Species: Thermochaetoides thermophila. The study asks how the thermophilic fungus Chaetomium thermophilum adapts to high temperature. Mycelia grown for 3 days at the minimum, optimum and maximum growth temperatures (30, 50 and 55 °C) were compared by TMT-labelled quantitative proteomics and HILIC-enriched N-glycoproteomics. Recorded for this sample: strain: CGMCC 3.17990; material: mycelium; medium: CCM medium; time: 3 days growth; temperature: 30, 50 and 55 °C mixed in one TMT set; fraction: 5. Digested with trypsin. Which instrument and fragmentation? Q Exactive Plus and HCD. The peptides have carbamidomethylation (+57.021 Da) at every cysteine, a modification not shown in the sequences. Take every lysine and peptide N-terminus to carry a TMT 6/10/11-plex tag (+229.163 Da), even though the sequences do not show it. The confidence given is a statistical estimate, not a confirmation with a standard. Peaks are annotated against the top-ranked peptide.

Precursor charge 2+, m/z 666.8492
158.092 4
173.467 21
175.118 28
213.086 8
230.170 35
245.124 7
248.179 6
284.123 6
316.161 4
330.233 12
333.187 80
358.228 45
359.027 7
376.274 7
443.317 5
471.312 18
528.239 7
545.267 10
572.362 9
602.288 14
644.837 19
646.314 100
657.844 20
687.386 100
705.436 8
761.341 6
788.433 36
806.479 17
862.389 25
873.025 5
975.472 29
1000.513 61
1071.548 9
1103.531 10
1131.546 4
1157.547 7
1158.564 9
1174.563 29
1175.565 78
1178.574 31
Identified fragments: 158.092 (y1-NH3), 175.118 (y1), 213.086 (internal PD), 230.170 (whole tag), 245.124 (y2-NH3), 284.123 (internal PDA), 316.161 (y3-NH3), 330.233 (a1), 333.187 (y3), 358.228 (b1), 443.317 (a2), 471.312 (b2), 528.239 (y5-NH3), 545.267 (y5), 572.362 (b3), 646.314 (y6), 657.844 (precursor-H2O²⁺), 687.386 (b4), 761.341 (y7), 788.433 (b5), 862.389 (y8), 975.472 (y9), 1000.513 (b7), 1071.548 (b8)
Match: QITDTPDASR
Certainty: 0.99
Alternatives: -
Modified residues: only the fixed ones | Chemical formula: C52[13C]4H94N15[15N]O21 | Precursor error: -3.4 ppm | Bonds covered: 8 of 9 | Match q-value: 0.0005